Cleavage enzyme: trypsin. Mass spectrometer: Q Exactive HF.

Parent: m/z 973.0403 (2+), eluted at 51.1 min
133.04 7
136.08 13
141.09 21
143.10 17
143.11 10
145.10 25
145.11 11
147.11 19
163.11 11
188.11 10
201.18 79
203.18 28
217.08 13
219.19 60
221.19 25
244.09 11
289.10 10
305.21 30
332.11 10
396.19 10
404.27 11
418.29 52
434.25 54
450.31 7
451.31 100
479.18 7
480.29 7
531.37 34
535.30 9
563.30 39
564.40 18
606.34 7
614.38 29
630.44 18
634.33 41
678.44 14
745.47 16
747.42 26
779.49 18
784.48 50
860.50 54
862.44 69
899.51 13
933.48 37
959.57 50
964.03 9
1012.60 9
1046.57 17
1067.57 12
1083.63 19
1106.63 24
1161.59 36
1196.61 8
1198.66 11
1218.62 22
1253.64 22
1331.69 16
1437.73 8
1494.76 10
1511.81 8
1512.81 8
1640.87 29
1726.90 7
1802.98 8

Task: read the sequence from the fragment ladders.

Precursor m/z = 973.0403, charge = 2+, neutral mass = 1944.066 Da.

y series, C-terminal residue first, counted from water plus a proton (19.018):
y1 451.31: +432.29 = K(+304.21)
y2 614.38: +163.07 = Y
y4 784.48: +170.10 = maybe A + V, or G + L/I; order not shown
y5 899.51: +115.03 = D
y6 1012.60: +113.09 = L/I
y7 1083.63: +71.03 = A
y8 1198.66: +115.03 = D
y? 1511.81: +313.15 = a gap, not read here
Beyond the last y ion, up to the whole peptide (MH+): 433.26 = E with the terminal +304.21

Here is the b series, read from the N-terminus and starting from a proton (1.007):
b1 434.25: +433.24 = E with the terminal +304.21
b2 563.30: +129.05 = E
b3 634.33: +71.03 = A
b4 747.42: +113.09 = L/I
b5 862.44: +115.02 = D
b6 933.48: +71.04 = A
b7 1046.57: +113.09 = L/I
b8 1161.59: +115.02 = D
b9 1218.62: +57.03 = G
b10 1331.69: +113.07 = L/I
b11 1494.76: +163.07 = Y
Interval from the last b ion to the full peptide (MH+ less H2O): 432.30 = K(+304.21)

The peptide matched here is (itraq8)-EEALDALDGLYK(itraq8); its mass is calculated as 1944.067 Da. The mass differences alone cannot distinguish L from I.

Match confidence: very high, 99%
Peak labels:
136.08 → imm(Y)
434.25 → b1
451.31 → y1
535.30 → a2
563.30 → b2
606.34 → a3
614.38 → y2
634.33 → b3
747.42 → b4
784.48 → y4
862.44 → b5
899.51 → y5
933.48 → b6
964.03 → prec-H2O++
1012.60 → y6
1046.57 → b7
1083.63 → y7
1161.59 → b8
1198.66 → y8
1218.62 → b9
1331.69 → b10
1494.76 → b11
1511.81 → y11
1512.81 → y11 isotope